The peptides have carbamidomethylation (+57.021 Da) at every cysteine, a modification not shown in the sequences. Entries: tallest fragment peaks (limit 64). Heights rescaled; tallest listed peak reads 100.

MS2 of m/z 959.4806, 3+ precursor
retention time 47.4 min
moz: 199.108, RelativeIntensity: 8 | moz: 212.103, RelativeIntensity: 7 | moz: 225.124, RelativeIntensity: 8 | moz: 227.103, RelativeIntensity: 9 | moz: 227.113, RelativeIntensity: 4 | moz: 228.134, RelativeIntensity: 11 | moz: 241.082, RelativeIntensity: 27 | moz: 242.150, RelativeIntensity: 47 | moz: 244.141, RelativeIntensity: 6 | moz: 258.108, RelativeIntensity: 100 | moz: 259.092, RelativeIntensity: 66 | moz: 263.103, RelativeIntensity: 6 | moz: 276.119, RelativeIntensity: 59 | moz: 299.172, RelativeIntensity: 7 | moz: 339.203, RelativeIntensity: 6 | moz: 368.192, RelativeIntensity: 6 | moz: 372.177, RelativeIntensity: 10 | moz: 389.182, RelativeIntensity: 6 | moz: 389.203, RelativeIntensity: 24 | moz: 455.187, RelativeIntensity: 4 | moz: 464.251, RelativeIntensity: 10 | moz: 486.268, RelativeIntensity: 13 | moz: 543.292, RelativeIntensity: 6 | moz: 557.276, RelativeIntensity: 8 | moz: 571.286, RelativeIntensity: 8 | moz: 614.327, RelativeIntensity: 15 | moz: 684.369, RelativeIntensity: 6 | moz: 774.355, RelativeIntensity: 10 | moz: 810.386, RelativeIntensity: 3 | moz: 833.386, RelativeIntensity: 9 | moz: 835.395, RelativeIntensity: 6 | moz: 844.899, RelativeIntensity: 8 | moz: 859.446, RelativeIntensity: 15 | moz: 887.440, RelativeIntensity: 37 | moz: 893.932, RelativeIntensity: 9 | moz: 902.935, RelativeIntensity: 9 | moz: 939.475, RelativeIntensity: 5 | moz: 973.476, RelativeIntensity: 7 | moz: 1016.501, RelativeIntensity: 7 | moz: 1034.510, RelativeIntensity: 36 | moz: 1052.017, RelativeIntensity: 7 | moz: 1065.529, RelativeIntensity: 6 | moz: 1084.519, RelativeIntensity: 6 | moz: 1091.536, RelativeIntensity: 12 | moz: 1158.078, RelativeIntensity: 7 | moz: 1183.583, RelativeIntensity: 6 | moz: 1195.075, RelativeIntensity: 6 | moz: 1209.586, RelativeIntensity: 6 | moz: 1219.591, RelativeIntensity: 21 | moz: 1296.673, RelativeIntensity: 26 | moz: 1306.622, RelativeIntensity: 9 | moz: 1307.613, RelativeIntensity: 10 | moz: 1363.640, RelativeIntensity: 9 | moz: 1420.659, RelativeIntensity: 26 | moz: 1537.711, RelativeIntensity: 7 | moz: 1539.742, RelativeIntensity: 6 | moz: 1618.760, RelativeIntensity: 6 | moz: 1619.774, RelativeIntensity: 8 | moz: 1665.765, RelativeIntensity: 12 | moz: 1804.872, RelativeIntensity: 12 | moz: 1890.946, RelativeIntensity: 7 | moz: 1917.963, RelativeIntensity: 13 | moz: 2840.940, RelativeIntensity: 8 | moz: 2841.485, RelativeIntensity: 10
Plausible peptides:
* SRLEGACIFGQSGGPTSVINASAAGVIQE (99%)
PTMs: only the fixed ones
Elemental formula: C121H198N36O43S
Monoisotopic mass: 2875.4134 Da
Mass error: +2.3 ppm
Share of listed intensity explained: 72%
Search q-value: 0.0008
Protein's organism: Acetivibrio thermocellus
Peptide ends: one end was not made by the enzyme
Order not shown by the fragments: S1-R2, L3-E4, P15-T16, S17-V18, S22-G25, Q28-E29
What each peak is: internal PT at 199.108; internal GGP at 212.103; b2-NH3 at 227.113; internal IN at 228.134; internal IQ at 242.150; b2 at 244.141; y2-H2O at 258.108; y2-NH3 at 259.092; y2 at 276.119; internal INA at 299.172; y3-NH3 at 372.177; y3 at 389.203; b4 at 486.268; b5 at 543.292; b6 at 614.327; b7 at 774.355; b17-NH3 2+ at 844.899; a8 at 859.446; b8 at 887.440; b18-H2O 2+ at 893.932; b18 2+ at 902.935; b20 2+ at 1016.501; b9 at 1034.510; b21 2+ at 1052.017; b10 at 1091.536; b25 2+ at 1195.075; b11 at 1219.591; b12 at 1306.622; b13 at 1363.640; b14 at 1420.659; b16 at 1618.760; b16 13C at 1619.774; b18 at 1804.872; b19 at 1917.963

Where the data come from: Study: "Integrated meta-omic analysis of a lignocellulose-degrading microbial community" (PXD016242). Recorded for this sample: organism: SEM1b microbial consortium (Ruminiclostridium thermocellum, Coprothermobacter proteolyticus, Methanothermobacter thermautotrophicus and others); material: cells from culture; medium: spruce cellulose medium; time: 38 h. For digestion, trypsin was used. Which instrument and fragmentation? Q Exactive and HCD.